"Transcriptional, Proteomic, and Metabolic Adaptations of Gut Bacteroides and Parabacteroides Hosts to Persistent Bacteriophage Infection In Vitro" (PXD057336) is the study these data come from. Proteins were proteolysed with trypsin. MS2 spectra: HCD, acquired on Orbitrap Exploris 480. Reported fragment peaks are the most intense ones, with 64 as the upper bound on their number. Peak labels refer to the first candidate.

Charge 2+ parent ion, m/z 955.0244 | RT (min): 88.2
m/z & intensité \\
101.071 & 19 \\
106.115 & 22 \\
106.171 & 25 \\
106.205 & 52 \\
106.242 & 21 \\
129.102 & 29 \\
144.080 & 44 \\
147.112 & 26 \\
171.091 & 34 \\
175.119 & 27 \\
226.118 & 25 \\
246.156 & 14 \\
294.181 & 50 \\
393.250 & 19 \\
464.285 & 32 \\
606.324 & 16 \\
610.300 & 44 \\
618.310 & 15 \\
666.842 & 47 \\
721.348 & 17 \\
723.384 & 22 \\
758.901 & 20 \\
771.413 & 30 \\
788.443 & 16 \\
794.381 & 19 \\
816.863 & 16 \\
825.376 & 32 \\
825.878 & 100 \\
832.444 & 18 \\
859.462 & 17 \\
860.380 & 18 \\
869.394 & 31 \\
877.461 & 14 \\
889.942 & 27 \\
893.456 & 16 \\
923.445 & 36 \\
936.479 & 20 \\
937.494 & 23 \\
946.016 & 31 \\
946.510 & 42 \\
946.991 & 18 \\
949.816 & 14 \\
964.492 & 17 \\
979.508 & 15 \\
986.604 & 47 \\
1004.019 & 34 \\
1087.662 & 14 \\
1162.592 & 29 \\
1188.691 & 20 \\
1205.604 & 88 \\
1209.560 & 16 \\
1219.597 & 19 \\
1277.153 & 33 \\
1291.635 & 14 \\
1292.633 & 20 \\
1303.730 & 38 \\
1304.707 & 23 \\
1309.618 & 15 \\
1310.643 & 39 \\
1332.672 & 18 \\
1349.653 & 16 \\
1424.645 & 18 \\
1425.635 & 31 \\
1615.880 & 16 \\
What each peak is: 294.181 y2; 986.604 y9; 666.842 b13²⁺; 610.300 b12²⁺; 946.510 p-NH3²⁺; 1303.730 y12; 923.445 b9; 464.285 y4; 946.016 p-H2O²⁺; 129.102 y1-H2O; 147.112 y1; 723.384 b14²⁺; 758.901 b15²⁺; 1188.691 y11; 101.071 imm(Q); 1219.597 b12; 393.250 y3; 1332.672 b13; 721.348 b7; 788.443 y15²⁺; 606.324 b6; 1615.880 b16; 1087.662 y10
Proposed sequence: YGLGSKDTTPAQIIAVFK (99%)
Calculated monoisotopic mass: 1908.0357 Da | Cleavages seen: 11 of 17 | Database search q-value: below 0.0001